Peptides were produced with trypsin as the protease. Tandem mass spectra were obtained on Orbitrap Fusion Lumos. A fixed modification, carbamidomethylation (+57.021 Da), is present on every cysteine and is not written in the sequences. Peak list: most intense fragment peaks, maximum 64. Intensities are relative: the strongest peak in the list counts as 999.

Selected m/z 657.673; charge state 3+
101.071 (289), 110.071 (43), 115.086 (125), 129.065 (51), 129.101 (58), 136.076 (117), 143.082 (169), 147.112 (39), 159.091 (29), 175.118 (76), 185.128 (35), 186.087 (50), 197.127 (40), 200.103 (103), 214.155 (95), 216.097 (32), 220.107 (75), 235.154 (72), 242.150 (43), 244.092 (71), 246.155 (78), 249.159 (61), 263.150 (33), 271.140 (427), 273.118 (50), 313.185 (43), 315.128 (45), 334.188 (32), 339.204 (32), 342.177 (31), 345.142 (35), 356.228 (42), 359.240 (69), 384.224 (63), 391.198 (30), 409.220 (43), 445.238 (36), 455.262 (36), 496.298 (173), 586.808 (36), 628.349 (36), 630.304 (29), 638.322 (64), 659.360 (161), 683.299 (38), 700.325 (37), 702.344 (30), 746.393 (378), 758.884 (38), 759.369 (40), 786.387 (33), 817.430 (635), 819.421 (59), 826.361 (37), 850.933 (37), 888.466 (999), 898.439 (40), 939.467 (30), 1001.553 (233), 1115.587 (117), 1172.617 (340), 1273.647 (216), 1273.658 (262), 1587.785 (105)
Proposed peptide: AAQIANETGNLAASYHLAR
Conf.: 99%
Calculated mass: 1969.9970 Da | Intensity explained: 81% | Backbone bonds with an ion: 16 of 18 | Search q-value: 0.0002 | Residues whose order the peaks leave open: N6-E7
Marked peaks:
- 888.466: y8
- 817.430: y7
- 271.140: b3
- 746.393: y6
- 1172.617: y11
- 101.071: imm. Q
- 1273.658: y12
- 1001.553: y9
- 496.298: y4
- 143.082: b2
- 659.360: y5
- 115.086: a2
- 1115.587: y10
- 136.076: imm. Y
- 1587.785: y15
- 200.103: internal AQ
- 214.155: internal QI-CO
- 246.155: y2
- 175.118: y1
- 244.092: internal NE
- 359.240: y3
- 384.224: b4
- 273.118: internal TGN
- 186.087: internal AN
- 315.128: internal ANE
- 409.220: y7^2
- 110.071: imm. H
- 313.185: internal AQI
- 242.150: internal QI
- 356.228: a4
- 758.884: y14^2
- 850.933: y16^2
- 455.262: b5
- 586.808: y11^2
- 345.142: internal NET
- 185.128: internal IA
- 216.097: internal NE-CO